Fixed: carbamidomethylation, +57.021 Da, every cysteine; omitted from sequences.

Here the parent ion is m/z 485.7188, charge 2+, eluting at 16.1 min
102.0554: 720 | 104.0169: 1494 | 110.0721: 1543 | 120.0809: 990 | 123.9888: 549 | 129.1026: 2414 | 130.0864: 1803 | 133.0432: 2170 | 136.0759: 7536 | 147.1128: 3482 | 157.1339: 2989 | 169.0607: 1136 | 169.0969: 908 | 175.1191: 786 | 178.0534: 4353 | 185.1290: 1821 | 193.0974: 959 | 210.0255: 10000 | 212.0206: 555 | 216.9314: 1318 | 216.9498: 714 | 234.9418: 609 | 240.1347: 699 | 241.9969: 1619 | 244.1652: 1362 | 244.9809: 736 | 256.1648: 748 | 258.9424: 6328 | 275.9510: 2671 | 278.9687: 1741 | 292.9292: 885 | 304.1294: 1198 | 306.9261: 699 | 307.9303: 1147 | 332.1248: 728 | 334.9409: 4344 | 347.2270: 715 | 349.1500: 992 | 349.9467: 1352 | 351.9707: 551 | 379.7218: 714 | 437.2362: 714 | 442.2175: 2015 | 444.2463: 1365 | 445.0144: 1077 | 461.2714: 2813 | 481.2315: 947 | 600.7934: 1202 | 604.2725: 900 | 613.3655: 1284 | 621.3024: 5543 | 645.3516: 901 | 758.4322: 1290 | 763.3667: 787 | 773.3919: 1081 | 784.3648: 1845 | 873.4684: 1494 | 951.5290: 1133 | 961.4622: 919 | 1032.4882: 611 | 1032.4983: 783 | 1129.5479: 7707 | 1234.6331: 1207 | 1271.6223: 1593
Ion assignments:
y1 +K: 147.1128
y3 +SL: 347.2270
y4 +N: 461.2714
y5 +C: 621.3024
y6 +Y: 784.3648
y1-H2O: 129.1026
y1-NH3: 130.0864
y4-NH3: 444.2463
y5-NH3: 604.2725
b2-H2O: 169.0607
b3-H2O: 332.1248
a1: 102.0554
C(cam) immonium: 133.0432
Y immonium: 136.0759
Sequence: EGYCNSLK
Estimated confidence: 99%
Close rivals: n/a
Molecular formula: C40H63N11O15S | Monoisotopic mass: 969.4226 Da | Intensity explained: 28% | Bonds covered: 5 of 7 | Observed mass: 969.423 Da | Order not fixed by the main ion series: E1-G2, S6-L7

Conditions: Digestion enzyme: trypsin. Instrument: Q Exactive Plus.